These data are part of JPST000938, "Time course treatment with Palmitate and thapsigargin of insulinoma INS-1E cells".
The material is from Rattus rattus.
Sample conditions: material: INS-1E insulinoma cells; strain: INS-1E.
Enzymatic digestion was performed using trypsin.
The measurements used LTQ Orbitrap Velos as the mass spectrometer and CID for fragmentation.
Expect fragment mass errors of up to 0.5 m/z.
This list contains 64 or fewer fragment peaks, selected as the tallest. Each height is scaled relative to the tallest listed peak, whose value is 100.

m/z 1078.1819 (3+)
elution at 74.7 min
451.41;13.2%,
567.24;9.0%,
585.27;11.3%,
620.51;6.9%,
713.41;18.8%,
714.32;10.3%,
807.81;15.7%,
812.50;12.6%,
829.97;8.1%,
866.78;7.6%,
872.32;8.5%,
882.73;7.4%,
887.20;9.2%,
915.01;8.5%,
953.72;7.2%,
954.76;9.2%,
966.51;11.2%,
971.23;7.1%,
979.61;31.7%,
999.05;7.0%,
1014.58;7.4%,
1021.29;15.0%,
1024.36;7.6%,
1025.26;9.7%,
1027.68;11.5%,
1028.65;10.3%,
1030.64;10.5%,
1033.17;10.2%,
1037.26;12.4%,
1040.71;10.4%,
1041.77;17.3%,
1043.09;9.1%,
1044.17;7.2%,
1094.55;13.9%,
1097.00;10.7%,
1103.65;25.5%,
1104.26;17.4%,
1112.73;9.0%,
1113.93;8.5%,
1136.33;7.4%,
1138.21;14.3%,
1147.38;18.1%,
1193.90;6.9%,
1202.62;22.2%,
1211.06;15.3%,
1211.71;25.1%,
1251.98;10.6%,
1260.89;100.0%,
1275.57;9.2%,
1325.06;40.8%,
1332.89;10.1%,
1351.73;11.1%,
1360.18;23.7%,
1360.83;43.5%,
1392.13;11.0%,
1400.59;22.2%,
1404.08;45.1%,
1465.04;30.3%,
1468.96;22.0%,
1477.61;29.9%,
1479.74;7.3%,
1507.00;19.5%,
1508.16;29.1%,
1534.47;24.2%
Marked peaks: 585.27 -> y5+, 713.41 -> y6+ +Q, 812.50 -> y7+ +V, 1027.68 -> y9+ +SQ, 1275.57 -> y11+ +TF, 1400.59 -> y21++, 866.78 -> b2+ +(+304.21)-EK(+304.21), 829.97 -> b8++, 915.01 -> b10++ +LG, 979.61 -> b11++ +E, 1103.65 -> b13++ +TF, 1147.38 -> b14++ +S, 1211.06 -> b15++ +Q, 1260.89 -> b16++ +V, 1325.06 -> b17++ +Q, 1360.18 -> b18++ +A, 1404.08 -> b19++ +S, 1477.61 -> b20++ +F, 1534.47 -> b21++ +N, 567.24 -> y5-H2O+, 1094.55 -> b13-H2O++, 1138.21 -> b14-H2O++, 714.32 -> y6+ isotope
Best candidate: (+304.21)-EK(+304.21)PYEC(+57.02)NELGETFSQVQASFNM(+15.99), probability 0.99
Formula: C126[13C]14H214N34[15N]2O47S2 | Error: -2.3 ppm | Bond coverage: 14 of 21 | Source protein: Zinc finger protein 655 (Zfp655, A0A8I5ZQZ7) | Position in protein: 591-612 | Measured neutral mass: 3231.524 Da